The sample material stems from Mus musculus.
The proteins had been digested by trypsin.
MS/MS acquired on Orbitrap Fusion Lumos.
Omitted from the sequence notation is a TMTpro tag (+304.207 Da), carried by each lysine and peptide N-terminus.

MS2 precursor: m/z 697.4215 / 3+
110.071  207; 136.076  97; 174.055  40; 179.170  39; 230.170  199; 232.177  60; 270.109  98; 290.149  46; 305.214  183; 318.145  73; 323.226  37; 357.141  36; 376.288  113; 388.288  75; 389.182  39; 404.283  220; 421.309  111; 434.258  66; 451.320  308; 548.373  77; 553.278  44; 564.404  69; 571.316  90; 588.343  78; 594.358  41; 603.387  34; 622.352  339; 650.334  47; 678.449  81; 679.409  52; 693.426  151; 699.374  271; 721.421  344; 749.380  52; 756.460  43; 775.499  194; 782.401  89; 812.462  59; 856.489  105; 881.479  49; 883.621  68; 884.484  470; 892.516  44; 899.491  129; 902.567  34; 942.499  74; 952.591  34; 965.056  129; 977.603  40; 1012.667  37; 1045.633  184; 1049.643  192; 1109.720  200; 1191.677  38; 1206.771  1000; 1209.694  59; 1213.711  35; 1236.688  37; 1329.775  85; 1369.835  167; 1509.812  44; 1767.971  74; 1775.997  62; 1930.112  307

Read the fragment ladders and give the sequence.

The precursor has m/z 697.4215 and charge 3+, which gives a neutral mass of 2089.243 Da.

The y series goes from the C-terminus, and its starting value is water plus a proton (19.018):
y1 451.320: +432.302 = K(+304.21)
y2 883.621: +432.301 = K(+304.21)
y3 1012.667: +129.046 = E
y4 1109.720: +97.053 = P
y5 1206.771: +97.051 = P
y6 1369.835: +163.064 = Y
From the final y ion to the whole peptide (MH+): 720.41 = residues left unassigned

Here is the b series, read from the N-terminus and starting from a proton (1.007):
b1 404.283: +403.276 = V with the terminal +304.21
b(n) 622.352: +218.069 = a gap, perhaps A + M(+15.99), or M + S
b(n) 721.421: +99.069 = V
b(n) 884.484: +163.063 = Y

Reading, N- to C-terminus: V[218.069]VYPPEKK (unresolved stretches are given as masses).

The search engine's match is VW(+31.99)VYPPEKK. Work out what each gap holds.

W(+31.99) accounts for the 218.069 gap (calc. 218.069).
Peptide mass: 2089.239 Da (calculated).

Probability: 0.90
Matched peaks: 136.076 -> Imm-Y | 290.149 -> int(W(+31.99)V-CO) | 305.214 -> tag ion | 318.145 -> int(W(+31.99)V) | 376.288 -> a1+ | 404.283 -> b1+ | 451.320 -> y1+ | 594.358 -> a2+ | 622.352 -> b2+ | 693.426 -> a3+ | 721.421 -> b3+ | 756.460 -> int(PPEK) | 856.489 -> a4+ | 883.621 -> y2+ | 884.484 -> b4+ | 1012.667 -> y3+ | 1045.633 -> parent++ | 1109.720 -> y4+ | 1206.771 -> y5+ | 1369.835 -> y6+